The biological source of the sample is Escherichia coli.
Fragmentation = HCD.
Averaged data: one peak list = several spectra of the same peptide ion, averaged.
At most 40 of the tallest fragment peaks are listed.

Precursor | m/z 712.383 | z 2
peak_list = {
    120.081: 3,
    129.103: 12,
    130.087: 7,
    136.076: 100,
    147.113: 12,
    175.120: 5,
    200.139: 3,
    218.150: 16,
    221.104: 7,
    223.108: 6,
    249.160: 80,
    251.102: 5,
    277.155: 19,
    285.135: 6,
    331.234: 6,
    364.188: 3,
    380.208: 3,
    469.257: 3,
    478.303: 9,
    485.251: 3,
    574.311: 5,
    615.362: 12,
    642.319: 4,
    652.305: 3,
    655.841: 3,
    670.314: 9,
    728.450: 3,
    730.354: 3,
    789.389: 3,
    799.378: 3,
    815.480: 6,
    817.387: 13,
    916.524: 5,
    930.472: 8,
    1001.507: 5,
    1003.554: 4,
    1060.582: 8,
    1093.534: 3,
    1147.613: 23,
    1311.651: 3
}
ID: LYSGSTSLHFIAK 0.99
Mods: none; Theoretical neutral mass: 1422.7507 Da; Share of listed intensity explained: 84%; Backbone bonds with an ion: 12 of 12; Organism: Escherichia coli
Ion assignments: y1 at 147.113; y2 at 218.150; y3 at 331.234; y4 at 478.303; y5 at 615.362; y6 at 728.450; y7 at 815.480; y8 at 916.524; y9 at 1003.554; y10 at 1060.582; y11 at 1147.613; y11++ at 574.311; y12++ at 655.841; b2 at 277.155; b3 at 364.188; b10 at 1093.534; y1-H2O at 129.103; y1-NH3 at 130.087; y2-H2O at 200.139; a2 at 249.160; internal YS-CO at 223.108; internal YS at 251.102; internal HF at 285.135; internal HFIA at 469.257; internal SLHF at 485.251; imm F at 120.081; imm Y at 136.076